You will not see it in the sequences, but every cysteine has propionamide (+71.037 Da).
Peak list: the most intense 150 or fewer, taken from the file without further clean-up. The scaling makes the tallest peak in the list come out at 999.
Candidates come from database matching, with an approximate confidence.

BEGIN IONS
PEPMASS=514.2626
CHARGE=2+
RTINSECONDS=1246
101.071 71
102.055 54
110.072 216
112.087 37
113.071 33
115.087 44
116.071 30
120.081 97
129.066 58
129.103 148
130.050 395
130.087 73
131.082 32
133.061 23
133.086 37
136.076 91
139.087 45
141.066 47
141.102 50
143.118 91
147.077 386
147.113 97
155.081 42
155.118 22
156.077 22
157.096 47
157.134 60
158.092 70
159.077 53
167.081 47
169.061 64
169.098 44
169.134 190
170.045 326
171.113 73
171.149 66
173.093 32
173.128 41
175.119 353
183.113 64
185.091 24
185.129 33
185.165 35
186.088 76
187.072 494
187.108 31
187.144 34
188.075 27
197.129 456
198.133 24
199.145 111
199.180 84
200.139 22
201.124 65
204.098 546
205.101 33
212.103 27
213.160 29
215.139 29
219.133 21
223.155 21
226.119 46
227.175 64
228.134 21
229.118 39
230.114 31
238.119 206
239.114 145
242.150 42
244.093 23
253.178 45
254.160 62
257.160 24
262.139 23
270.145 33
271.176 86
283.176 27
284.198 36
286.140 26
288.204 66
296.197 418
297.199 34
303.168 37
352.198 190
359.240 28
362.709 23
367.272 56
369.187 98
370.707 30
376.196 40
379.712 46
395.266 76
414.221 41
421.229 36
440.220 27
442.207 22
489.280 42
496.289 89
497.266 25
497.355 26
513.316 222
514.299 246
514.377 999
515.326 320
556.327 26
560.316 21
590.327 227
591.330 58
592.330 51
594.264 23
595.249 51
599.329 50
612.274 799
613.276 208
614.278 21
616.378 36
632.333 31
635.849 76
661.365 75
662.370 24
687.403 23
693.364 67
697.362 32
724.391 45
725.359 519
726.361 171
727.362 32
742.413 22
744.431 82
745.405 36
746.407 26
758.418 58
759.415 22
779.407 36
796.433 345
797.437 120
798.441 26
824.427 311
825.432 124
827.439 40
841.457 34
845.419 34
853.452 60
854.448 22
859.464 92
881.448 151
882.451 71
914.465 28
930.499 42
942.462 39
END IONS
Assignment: RPDAGDIVGQ
Chance of being right: 99%
Runners-up: n/a
Molecular formula: C42H70N14O16
Calculated mass: 1026.5094 Da
Neutral mass: 1026.511 Da
Specificity: one end was not made by the enzyme
Order not shown by the fragments: R1-P2, A4-D6
Marked peaks:
imm Q 101.071
imm R-NH3 112.087
y1-H2O 129.066
y1-NH3 130.050
y1 147.077
y2-H2O 186.088
y2-NH3 187.072
y2-NH3+i 188.075
y2 204.098
y2+i 205.101
internal DAG 244.093
b2 254.160
y3-NH3 286.140
y3 303.168
b3 369.187
b6-H2O 594.264
b6-NH3 595.249
b6 612.274
b6+i 613.276
b6+2i 614.278
a7 697.362
b7 725.359
b7+i 726.361
b7+2i 727.362
a8 796.433
a8+i 797.437
a8+2i 798.441
b8 824.427
b8+i 825.432
a9 853.452
a9+i 854.448
b9 881.448
b9+i 882.451

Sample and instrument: Proteolysis: trypsin. The data come from Q Exactive.